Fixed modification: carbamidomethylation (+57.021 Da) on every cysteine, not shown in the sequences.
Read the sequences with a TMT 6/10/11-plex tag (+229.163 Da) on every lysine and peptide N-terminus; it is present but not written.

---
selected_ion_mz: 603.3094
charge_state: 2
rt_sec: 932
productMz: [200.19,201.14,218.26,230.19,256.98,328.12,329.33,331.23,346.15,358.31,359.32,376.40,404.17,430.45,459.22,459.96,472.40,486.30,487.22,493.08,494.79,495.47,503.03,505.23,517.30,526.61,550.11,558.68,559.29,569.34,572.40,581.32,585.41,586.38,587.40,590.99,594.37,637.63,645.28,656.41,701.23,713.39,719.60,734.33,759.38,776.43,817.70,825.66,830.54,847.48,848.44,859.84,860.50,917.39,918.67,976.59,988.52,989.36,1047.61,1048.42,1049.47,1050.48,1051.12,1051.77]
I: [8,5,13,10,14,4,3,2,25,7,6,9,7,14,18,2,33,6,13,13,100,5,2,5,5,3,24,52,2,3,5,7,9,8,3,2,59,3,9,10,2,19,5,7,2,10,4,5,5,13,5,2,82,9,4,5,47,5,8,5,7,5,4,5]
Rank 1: QNPSGFGAQA
Assignment confidence: 99%
Mods: only the fixed ones | Calculated mass: 1204.6039 Da | Precursor error: +0.3 ppm | Explained intensity: 47% | Source protein: UDP-glucose 4-epimerase (Gale, Q8R059) | Protein positions: 338-347 | Protein's organism: Mus musculus | Measured neutral mass: 1204.604 Da | Residues whose order the peaks leave open: Q9-A10
Peak identities: 860.50 b6, 594.37 precursor-H2O^2, 988.52 b8, 472.40 b2, 346.15 y4, 550.11 y6, 713.39 b5, 493.08 y5, 218.26 y2, 656.41 b4, 917.39 b7, 200.19 y2-H2O, 358.31 b1, 734.33 y8, 830.54 y9-H2O, 989.36 b8 13C, 328.12 y4-H2O, 569.34 b3

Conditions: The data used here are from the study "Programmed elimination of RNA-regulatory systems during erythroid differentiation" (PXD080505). Species listed for the study: Homo sapiens and Mus musculus. The sample: material: sorted blood reticulocytes; method: TMT multiplexed, SPS-MS3 with FAIMS; fraction: BPRP fraction 10. Digestion protease: trypsin. Fragmented by CID. MS2 resolution: low (0.5 m/z tolerance).